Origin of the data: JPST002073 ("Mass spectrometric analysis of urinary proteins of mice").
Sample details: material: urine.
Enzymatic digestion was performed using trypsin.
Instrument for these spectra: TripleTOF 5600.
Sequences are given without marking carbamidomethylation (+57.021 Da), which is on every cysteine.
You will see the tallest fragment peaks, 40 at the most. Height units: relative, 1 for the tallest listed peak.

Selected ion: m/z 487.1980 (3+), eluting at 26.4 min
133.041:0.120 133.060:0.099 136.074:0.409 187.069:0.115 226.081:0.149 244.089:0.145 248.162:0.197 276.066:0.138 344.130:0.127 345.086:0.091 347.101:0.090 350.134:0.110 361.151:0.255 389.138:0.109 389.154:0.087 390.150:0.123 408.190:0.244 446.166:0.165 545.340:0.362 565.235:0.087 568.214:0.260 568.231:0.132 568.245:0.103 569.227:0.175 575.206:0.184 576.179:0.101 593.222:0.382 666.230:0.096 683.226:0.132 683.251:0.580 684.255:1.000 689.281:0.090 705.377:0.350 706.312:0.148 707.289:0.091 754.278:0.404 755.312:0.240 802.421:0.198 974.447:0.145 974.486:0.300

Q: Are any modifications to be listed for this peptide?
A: The answer is no.

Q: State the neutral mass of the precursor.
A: Mass (neutral) 1458.572 Da, computed as (m/z − 1.00728) × 3.

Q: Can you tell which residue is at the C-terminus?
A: Lysine, symbol K.

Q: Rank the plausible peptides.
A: ENYGELADCCTK (99%)

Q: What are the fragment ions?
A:
y5	683.25
immonium Y	136.07
y6	754.28
b5	593.22
y4	568.21
y3	408.19
y2	248.16
b5-H2O	575.21
b4-H2O	446.17
b2-H2O	226.08
b6	706.31
b2	244.09
int(DC)	276.07
int(YGE)	350.13
b3-H2O	389.14
y5-NH3	666.23
b6-NH3	689.28
int(ADC)	347.10

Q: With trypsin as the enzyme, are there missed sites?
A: No.

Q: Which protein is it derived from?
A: Albumin (Alb, P07724), residues 106 to 117.

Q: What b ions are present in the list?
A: b2, b5 and b6.